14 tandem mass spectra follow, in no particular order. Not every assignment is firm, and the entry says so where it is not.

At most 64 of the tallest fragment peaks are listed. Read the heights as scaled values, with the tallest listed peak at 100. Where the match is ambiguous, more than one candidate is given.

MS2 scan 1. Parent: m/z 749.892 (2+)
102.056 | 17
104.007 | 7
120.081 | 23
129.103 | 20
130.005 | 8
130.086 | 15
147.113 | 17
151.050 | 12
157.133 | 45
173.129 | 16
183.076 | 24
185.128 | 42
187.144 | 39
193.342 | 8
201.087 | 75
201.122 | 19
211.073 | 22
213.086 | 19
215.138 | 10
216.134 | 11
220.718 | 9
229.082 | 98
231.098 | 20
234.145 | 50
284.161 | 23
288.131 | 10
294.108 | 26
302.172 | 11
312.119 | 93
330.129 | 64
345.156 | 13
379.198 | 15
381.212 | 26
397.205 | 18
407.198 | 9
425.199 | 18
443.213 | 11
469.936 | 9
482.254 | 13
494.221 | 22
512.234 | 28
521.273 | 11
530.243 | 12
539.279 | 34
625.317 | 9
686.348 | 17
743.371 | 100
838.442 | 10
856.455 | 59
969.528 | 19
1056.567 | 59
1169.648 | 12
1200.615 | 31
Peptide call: (ac)-GETLSLIGFGTFSK - 0.85
Identified fragments:
147.113: y1
234.145: y2
381.212: y3
482.254: y4
539.279: y5
686.348: y6
743.371: y7
856.455: y8
969.528: y9
1056.567: y10
1169.648: y11
229.082: b2
330.129: b3
443.213: b4
530.243: b5
129.103: y1-H2O
130.086: y1-NH3
216.134: y2-H2O
521.273: y5-H2O
838.442: y8-H2O
211.073: b2-H2O
312.119: b3-H2O
425.199: b4-H2O
512.234: b5-H2O
625.317: b6-H2O
201.087: a2
173.129: internal-LS-CO
187.144: internal-TL-CO
201.122: internal-LS
213.086: internal-ET-H2O
215.138: internal-TL
231.098: internal-ET
284.161: internal-TLS-H2O
302.172: internal-TLS
102.056: imm E
120.081: imm F

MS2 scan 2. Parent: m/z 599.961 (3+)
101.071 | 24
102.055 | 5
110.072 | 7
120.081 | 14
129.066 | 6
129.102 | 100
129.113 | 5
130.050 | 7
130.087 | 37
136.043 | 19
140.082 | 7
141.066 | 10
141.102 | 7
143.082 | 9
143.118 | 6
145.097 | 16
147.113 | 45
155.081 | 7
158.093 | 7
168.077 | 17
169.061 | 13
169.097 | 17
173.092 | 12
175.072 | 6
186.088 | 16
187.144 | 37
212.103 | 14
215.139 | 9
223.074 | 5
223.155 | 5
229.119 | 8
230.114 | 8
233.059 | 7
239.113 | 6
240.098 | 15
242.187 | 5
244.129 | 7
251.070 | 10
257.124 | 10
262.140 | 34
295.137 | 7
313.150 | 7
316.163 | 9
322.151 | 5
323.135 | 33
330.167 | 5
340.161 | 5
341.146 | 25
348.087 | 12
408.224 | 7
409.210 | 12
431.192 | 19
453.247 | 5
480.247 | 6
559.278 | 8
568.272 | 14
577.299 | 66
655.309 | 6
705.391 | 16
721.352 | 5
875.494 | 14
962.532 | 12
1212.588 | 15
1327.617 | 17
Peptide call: QGATLDSM(diox)SGLKPAFDK - 0.90
Identified fragments:
147.113: y1
262.140: y2
409.210: y3
480.247: y4
577.299: y5
705.391: y6
875.494: y8
962.532: y9
1212.588: y11
1327.617: y12
186.088: b2
257.124: b3
129.102: y1-H2O
130.087: y1-NH3
244.129: y2-H2O
168.077: b2-H2O
169.061: b2-NH3
239.113: b3-H2O
240.098: b3-NH3
340.161: b4-H2O
341.146: b4-NH3
453.247: b5-H2O
568.272: b6-H2O
655.309: b7-H2O
101.071: a1
158.093: a2
129.066: internal-GA
141.102: internal-PA-CO
145.097: internal-AT-CO
155.081: internal-AT-H2O
169.097: internal-PA
173.092: internal-AT
187.144: internal-TL-CO
212.103: internal-GAT-H2O
215.139: internal-TL
223.074: internal-SM(diox)-CO
229.119: internal-LD
230.114: internal-GAT
233.059: internal-SM(diox)-H2O
242.187: internal-LK
251.070: internal-SM(diox)
316.163: internal-PAF
330.167: internal-TLD
431.192: internal-PAFD
120.081: imm F

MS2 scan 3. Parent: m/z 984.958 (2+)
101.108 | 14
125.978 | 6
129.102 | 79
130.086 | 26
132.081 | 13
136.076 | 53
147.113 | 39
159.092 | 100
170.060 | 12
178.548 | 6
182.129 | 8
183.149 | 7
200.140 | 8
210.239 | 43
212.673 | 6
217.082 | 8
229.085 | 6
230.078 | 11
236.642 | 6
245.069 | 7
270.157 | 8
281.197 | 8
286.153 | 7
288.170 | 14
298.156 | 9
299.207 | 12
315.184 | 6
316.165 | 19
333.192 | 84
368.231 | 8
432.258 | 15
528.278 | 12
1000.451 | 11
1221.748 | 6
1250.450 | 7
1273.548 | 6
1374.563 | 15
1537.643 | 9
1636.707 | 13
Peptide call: KAVNDNWGN(deam)GTSEYVWK - 0.75; or KAVNDN(deam)WGNGTSEYVWK - 0.15
The fragments leave the site open.
Identified fragments (first sequence):
147.113: y1
333.192: y2
432.258: y3
200.140: b2
299.207: b3
528.278: b5
1000.451: b9
1537.643: b14
1636.707: b15
129.102: y1-H2O
130.086: y1-NH3
315.184: y2-H2O
316.165: y2-NH3
182.129: b2-H2O
281.197: b3-H2O
101.108: a1
217.082: internal-SE
230.078: internal-ND
286.153: internal-VW
136.076: imm Y
159.092: imm W

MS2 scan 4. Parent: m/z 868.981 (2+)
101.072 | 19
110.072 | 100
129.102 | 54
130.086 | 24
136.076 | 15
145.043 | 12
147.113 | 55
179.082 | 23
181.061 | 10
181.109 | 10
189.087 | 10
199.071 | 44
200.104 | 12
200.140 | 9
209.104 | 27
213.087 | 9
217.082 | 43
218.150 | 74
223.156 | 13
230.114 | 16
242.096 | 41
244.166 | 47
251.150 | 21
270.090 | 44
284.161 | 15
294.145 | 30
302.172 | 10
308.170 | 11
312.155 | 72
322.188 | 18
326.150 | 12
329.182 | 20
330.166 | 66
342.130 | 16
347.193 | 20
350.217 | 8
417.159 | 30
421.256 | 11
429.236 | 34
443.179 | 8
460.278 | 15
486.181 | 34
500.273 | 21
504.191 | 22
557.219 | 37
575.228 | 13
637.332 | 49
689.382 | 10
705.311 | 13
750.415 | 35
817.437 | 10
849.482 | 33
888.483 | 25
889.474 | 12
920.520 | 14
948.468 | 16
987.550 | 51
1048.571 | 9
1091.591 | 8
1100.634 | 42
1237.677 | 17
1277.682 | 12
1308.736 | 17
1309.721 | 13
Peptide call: (ac)-SSLVAHLVAQTQLEAK - 0.85
Identified fragments:
147.113: y1
218.150: y2
347.193: y3
460.278: y4
689.382: y6
817.437: y7
888.483: y8
987.550: y9
1100.634: y10
1308.736: y12
217.082: b2
330.166: b3
429.236: b4
500.273: b5
637.332: b6
750.415: b7
849.482: b8
920.520: b9
1048.571: b10
1277.682: b12
129.102: y1-H2O
130.086: y1-NH3
200.140: y2-H2O
329.182: y3-H2O
199.071: b2-H2O
312.155: b3-H2O
189.087: a2
302.172: a3
181.109: internal-AH-CO
200.104: internal-AQ
209.104: internal-AH
223.156: internal-HL-CO
230.114: internal-QT
251.150: internal-HL
308.170: internal-VAH
322.188: internal-AHL
350.217: internal-HLV
421.256: internal-LVAH
101.072: imm Q
110.072: imm H

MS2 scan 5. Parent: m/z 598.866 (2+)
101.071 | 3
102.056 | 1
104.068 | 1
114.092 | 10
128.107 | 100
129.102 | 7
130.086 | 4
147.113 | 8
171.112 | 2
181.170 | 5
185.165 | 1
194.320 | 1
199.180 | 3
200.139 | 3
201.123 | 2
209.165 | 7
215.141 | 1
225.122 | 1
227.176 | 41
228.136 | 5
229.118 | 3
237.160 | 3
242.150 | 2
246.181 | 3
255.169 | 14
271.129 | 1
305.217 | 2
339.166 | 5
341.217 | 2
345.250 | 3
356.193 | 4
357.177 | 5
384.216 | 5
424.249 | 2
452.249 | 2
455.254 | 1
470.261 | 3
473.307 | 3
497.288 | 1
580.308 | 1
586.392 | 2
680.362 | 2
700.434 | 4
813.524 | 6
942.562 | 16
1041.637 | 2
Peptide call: (ac)-LVELNLQVVK - 0.85
Identified fragments:
147.113: y1
246.181: y2
345.250: y3
473.307: y4
586.392: y5
700.434: y6
813.524: y7
942.562: y8
1041.637: y9
255.169: b2
384.216: b3
129.102: y1-H2O
130.086: y1-NH3
237.160: b2-H2O
128.107: a1
227.176: a2
200.139: internal-LN-CO
201.123: internal-VE-CO
228.136: internal-LN
229.118: internal-VE
242.150: internal-LQ
339.166: internal-ELN-H2O
341.217: internal-LNL
356.193: internal-NLQ
357.177: internal-ELN
470.261: internal-ELNL
101.071: imm Q
102.056: imm E

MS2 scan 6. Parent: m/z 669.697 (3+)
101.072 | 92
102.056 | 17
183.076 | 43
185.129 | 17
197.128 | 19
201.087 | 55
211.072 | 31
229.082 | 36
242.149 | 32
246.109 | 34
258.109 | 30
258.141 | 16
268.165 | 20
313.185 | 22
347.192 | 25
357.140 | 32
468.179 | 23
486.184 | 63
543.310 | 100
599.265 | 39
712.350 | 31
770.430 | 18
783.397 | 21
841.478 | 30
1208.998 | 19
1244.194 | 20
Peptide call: (ac)-DAQELLAIQAAAVQPVAEK - 0.90
Identified fragments:
347.192: y3
543.310: y5
841.478: y8
229.082: b2
357.140: b3
486.184: b4
599.265: b5
712.350: b6
258.141: y2-H2O
211.072: b2-H2O
201.087: a2
185.129: internal-LA
197.128: internal-PV
242.149: internal-IQ
258.109: internal-QE
268.165: internal-PVA
313.185: internal-AIQ
101.072: imm Q
102.056: imm E

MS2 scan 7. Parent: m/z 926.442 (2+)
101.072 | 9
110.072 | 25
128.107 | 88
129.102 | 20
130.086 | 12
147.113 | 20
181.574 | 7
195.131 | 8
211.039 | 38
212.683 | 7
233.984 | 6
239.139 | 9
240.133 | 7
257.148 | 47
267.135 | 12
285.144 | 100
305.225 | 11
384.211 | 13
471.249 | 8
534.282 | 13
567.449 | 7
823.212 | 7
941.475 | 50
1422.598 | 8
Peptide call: (ac)-IEVSSESHPFYTGTQK - 0.40
Identified fragments:
147.113: y1
534.282: y5
941.475: y8
285.144: b2
384.211: b3
471.249: b4
129.102: y1-H2O
130.086: y1-NH3
267.135: b2-H2O
128.107: a1
257.148: a2
101.072: imm Q
110.072: imm H

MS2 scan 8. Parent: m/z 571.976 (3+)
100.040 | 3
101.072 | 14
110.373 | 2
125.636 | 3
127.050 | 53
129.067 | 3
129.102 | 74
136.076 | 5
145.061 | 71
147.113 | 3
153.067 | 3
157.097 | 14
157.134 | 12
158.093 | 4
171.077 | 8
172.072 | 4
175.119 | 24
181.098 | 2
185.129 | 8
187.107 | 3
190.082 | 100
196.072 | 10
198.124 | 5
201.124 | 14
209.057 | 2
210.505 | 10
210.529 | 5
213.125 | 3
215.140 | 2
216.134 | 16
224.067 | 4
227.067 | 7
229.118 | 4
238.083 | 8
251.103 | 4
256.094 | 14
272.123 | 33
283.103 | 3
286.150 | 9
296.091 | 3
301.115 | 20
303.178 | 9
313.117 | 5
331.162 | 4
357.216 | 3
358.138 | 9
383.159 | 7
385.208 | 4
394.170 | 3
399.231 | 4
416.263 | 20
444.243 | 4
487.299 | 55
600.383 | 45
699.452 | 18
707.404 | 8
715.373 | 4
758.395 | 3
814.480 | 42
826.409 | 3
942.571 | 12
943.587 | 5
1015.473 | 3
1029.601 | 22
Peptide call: (cam)-DQGVDLSKDVLALQR - 0.60; or D(cam)QGVDLSKDVLALQR - 0.05
The fragments leave the site open.
Identified fragments (first sequence):
175.119: y1
303.178: y2
416.263: y3
487.299: y4
600.383: y5
699.452: y6
814.480: y7
942.571: y8
1029.601: y9
707.404: y13++
301.115: b2
358.138: b3
1015.473: b9
158.093: y1-NH3
286.150: y2-NH3
399.231: y3-NH3
283.103: b2-H2O
145.061: a1
129.102: internal-GV-CO
157.097: internal-GV
157.134: internal-LA-CO
185.129: internal-LA
198.124: internal-SK-H2O
201.124: internal-LS
216.134: internal-SK
229.118: internal-DL
272.123: internal-GVD
331.162: internal-SKD
385.208: internal-GVDL
444.243: internal-DLSK
101.072: imm Q

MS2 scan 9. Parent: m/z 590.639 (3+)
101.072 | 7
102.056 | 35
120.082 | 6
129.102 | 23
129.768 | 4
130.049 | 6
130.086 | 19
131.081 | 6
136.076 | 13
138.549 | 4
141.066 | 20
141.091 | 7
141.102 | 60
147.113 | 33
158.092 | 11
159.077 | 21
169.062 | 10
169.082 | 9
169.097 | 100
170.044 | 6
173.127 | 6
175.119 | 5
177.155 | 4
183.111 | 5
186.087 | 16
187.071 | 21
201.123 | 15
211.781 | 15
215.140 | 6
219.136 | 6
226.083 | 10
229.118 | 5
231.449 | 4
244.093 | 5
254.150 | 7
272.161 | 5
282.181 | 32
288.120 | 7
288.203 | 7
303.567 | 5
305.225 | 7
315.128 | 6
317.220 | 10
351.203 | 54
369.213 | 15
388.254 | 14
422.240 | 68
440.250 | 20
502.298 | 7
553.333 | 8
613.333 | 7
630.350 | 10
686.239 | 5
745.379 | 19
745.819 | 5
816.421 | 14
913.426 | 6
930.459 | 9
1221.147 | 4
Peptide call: (+26)-AAISALTGENADQNAGIK - 0.90
Identified fragments:
147.113: y1
317.220: y3
388.254: y4
502.298: y5
630.350: y6
745.379: y7
816.421: y8
930.459: y9
169.097: b2
282.181: b3
369.213: b4
440.250: b5
553.333: b6
129.102: y1-H2O
130.086: y1-NH3
613.333: y6-NH3
351.203: b4-H2O
422.240: b5-H2O
141.102: a2
131.081: internal-SA-CO
141.066: internal-SA-H2O
158.092: internal-NA-CO
159.077: internal-SA
169.062: internal-GE-H2O
173.127: internal-IS-CO
183.111: internal-IS-H2O
186.087: internal-NA
187.071: internal-GE
201.123: internal-IS
215.140: internal-LT
226.083: internal-EN-H2O
244.093: internal-EN
254.150: internal-AIS-H2O
272.161: internal-AIS
288.120: internal-TGE
315.128: internal-ENA
101.072: imm Q
102.056: imm E

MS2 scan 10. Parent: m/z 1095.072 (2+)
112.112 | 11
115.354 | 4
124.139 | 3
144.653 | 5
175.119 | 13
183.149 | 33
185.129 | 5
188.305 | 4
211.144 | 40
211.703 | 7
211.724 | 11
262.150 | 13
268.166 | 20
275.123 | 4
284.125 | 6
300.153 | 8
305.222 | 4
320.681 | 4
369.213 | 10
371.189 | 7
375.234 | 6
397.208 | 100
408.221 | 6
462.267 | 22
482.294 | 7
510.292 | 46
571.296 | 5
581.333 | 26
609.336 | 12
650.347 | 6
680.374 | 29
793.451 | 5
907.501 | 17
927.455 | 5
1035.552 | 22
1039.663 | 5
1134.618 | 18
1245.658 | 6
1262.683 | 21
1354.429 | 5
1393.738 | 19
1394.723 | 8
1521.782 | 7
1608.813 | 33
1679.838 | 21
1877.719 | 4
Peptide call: (+26)-LAGELASQMQVQNIAFSLSR - 0.90
Identified fragments:
175.119: y1
262.150: y2
375.234: y3
462.267: y4
609.336: y5
680.374: y6
793.451: y7
907.501: y8
1035.552: y9
1134.618: y10
1262.683: y11
1393.738: y12
1521.782: y13
1608.813: y14
1679.838: y15
211.144: b2
268.166: b3
397.208: b4
510.292: b5
581.333: b6
927.455: b9
1245.658: y11-NH3
650.347: b7-H2O
112.112: a1
183.149: a2
369.213: a4
482.294: a5
185.129: internal-LA
300.153: internal-GEL
371.189: internal-AGEL

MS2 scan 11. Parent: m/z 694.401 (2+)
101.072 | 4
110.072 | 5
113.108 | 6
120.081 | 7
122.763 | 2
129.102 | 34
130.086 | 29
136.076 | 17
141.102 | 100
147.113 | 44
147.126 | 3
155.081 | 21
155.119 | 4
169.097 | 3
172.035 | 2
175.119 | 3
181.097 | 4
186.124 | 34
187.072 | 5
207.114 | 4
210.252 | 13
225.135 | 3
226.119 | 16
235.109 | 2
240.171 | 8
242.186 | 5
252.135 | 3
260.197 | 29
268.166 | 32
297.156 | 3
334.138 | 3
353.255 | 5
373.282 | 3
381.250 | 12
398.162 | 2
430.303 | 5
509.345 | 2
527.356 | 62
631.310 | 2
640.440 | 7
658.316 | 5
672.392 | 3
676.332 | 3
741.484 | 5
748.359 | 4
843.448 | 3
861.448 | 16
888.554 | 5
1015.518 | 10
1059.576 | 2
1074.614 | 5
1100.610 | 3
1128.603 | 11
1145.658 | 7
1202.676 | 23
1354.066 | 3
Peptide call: (cam)-KGAGEFTLPGLLK - 0.70; or K(cam)GAGEFTLPGLLK - 0.20
The fragments leave the site open.
Identified fragments (first sequence):
147.113: y1
260.197: y2
373.282: y3
430.303: y4
527.356: y5
640.440: y6
741.484: y7
888.554: y8
1074.614: y10
1145.658: y11
1202.676: y12
186.124: b1
748.359: b7
861.448: b8
1015.518: b10
1128.603: b11
129.102: y1-H2O
130.086: y1-NH3
242.186: y2-H2O
225.135: b2-H2O
226.119: b2-NH3
297.156: b3-NH3
1100.610: a11
155.081: internal-PG
187.072: internal-GE
268.166: internal-LPG
334.138: internal-GEF
381.250: internal-LPGL
120.081: imm F

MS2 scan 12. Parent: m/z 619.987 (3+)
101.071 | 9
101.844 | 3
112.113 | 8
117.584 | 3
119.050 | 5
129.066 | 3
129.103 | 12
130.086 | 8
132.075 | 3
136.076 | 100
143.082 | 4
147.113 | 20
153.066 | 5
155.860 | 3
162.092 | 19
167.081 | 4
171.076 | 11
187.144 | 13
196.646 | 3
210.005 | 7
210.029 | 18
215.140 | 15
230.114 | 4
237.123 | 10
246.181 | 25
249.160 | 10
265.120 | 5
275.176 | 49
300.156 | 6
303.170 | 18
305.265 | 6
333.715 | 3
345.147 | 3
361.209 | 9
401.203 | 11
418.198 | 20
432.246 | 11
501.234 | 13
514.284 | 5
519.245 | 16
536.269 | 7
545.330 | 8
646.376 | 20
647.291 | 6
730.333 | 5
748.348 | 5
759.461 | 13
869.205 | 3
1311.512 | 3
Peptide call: (+26)-LYDTQTSTYITLADVK - 0.85
Identified fragments:
147.113: y1
246.181: y2
361.209: y3
432.246: y4
545.330: y5
646.376: y6
759.461: y7
303.170: b2
418.198: b3
519.245: b4
748.348: b6
129.103: y1-H2O
130.086: y1-NH3
501.234: b4-H2O
112.113: a1
275.176: a2
187.144: internal-IT-CO
215.140: internal-IT
230.114: internal-TQ
237.123: internal-TY-CO
265.120: internal-TY
300.156: internal-LAD
401.203: internal-TLAD
101.071: imm Q
136.076: imm Y

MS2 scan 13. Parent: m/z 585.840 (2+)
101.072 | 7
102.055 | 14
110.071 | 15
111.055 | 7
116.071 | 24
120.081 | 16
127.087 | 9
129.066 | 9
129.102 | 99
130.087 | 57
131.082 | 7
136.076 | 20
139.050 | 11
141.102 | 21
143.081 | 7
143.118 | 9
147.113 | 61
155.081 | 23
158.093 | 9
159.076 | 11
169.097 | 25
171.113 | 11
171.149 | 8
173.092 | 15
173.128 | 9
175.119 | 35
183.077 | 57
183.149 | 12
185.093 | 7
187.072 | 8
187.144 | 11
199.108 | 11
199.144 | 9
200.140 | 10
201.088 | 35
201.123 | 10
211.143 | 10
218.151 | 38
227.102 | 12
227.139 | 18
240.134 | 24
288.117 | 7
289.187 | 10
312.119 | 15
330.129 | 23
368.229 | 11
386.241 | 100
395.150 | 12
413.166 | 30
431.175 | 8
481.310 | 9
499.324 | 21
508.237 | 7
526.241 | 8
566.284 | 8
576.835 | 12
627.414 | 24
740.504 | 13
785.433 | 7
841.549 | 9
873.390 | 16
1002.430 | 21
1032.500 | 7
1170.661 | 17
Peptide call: (ac)-TGETIKIPAAK - 0.90
Identified fragments:
147.113: y1
218.151: y2
289.187: y3
386.241: y4
499.324: y5
627.414: y6
740.504: y7
841.549: y8
201.088: b2
330.129: b3
431.175: b4
785.433: b7
129.102: y1-H2O
130.087: y1-NH3
200.140: y2-H2O
201.123: y2-NH3
368.229: y4-H2O
183.077: b2-H2O
312.119: b3-H2O
413.166: b4-H2O
116.071: a1
173.092: a2
576.835: prec-H2O++
141.102: internal-PA-CO
143.081: internal-AA
159.076: internal-GE-CO
169.097: internal-PA
183.149: internal-IP-CO
187.072: internal-GE
211.143: internal-IP
240.134: internal-PAA
288.117: internal-GET
102.055: imm E

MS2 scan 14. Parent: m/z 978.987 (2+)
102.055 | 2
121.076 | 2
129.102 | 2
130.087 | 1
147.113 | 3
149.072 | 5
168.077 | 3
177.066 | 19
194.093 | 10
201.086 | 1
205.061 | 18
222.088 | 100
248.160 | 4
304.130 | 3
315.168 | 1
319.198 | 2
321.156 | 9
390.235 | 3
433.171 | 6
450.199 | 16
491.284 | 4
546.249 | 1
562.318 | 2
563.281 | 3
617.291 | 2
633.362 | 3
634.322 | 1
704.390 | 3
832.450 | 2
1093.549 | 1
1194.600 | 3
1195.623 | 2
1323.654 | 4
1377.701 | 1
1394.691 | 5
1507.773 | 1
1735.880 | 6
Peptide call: none found

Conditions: Material from Cupriavidus necator H16 was analysed. The peptides result from digestion with trypsin. For these measurements the instrument was Q Exactive HF. Fragment peaks have been charge-reduced to 1+ wherever their charge could be determined.